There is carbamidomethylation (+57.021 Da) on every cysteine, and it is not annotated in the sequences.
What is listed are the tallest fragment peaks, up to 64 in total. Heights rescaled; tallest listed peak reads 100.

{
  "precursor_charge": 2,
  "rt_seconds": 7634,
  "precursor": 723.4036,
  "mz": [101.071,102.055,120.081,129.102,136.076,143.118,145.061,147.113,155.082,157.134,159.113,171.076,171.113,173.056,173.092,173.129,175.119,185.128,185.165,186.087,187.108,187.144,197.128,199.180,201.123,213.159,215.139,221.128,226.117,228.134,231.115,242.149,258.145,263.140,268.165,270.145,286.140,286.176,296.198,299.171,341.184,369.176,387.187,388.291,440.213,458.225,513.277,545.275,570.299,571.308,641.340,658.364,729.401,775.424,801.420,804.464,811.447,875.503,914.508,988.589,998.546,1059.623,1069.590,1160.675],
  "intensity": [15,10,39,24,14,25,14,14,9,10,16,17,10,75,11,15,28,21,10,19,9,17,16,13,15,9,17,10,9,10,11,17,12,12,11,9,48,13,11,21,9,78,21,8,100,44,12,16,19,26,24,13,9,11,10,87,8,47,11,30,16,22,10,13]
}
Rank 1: (carb)-EITALAPSTMKIK, 99%
PTMs: carbamylation on the N-terminus; Chemical formula: C63H112N16O20S; Calculated monoisotopic mass: 1444.7960 Da; Precursor error: -2.3 ppm; Share of listed intensity explained: 61%; Backbone bonds with an ion: 8 of 12
Fragment assignments: imm(E) at 102.055; y1-H2O at 129.102; a1 at 145.061; y1 at 147.113; internal TA-H2O at 155.082; internal AL-CO at 157.134; b1 at 173.056; internal TA at 173.092; internal AL at 185.128; internal IT-CO at 187.144; internal IT-H2O at 197.128; internal IT at 215.139; a2 at 258.145; internal ITA-H2O at 268.165; b2 at 286.140; internal ITA at 286.176; b3-H2O at 369.176; b3 at 387.187; y3 at 388.291; b4-H2O at 440.213; b4 at 458.225; internal PSTMK at 545.275; b5 at 571.308; y7 at 804.464; y8 at 875.503; y9 at 988.589; y10 at 1059.623; y11 at 1160.675

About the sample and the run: The sample material stems from Homo sapiens. Conditions of this sample: material: prostate tissue, FFPE radical prostatectomy; method: Super-SILAC spike-in standard, Q Exactive; extract: whole cell protein extract, FASP digest, SAX fractionation. Proteolysis: trypsin. Fragmentation was done with HCD.